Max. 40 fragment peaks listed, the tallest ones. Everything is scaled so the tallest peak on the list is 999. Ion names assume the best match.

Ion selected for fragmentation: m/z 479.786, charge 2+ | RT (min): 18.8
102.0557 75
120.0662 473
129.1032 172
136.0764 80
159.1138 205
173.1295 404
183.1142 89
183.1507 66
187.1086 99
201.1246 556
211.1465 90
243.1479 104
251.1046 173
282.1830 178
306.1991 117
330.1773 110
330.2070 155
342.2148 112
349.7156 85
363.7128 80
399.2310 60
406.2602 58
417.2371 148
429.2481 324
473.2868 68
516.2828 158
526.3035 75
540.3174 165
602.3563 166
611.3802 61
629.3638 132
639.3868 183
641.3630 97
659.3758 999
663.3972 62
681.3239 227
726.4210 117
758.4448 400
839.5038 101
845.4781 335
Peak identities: y(1) at 120.0662, y(3) at 330.2070, y(4) at 417.2371, y(6) at 602.3563, y(7) at 659.3758, y(8) at 758.4448, y(9) at 845.4781, b(2) at 201.1246, b(7) at 629.3638, b(8) at 726.4210, b(8) 2+ at 363.7128, b(9) at 839.5038, y(1)-H2O at 102.0557, y(4)-H2O at 399.2310, y(7)-H2O at 641.3630, b(2)-H2O at 183.1142, b(3)-H2O at 282.1830, a(2) at 173.1295, SV-CO internal at 159.1138, PL-CO internal at 183.1507, SV internal at 187.1086, PL internal at 211.1465, GGK internal at 243.1479, GGKS internal at 330.1773, VGGK internal at 342.2148
What it could be:
- LSVGGKSPLT	high, 99%
Elemental formula: C42H75N11O14 | Monoisotopic mass: 957.5495 Da | Matched intensity: 73% | Backbone bonds with an ion: 8 of 9 | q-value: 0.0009 | Neutral mass: 957.557 Da

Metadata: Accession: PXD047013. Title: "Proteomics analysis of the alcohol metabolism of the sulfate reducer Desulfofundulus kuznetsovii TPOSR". The biological source of the sample is Desulfofundulus sp. TPOSR. Digest: trypsin. The peptide ions were fragmented by HCD; the mass spectrometer was Orbitrap Exploris 480.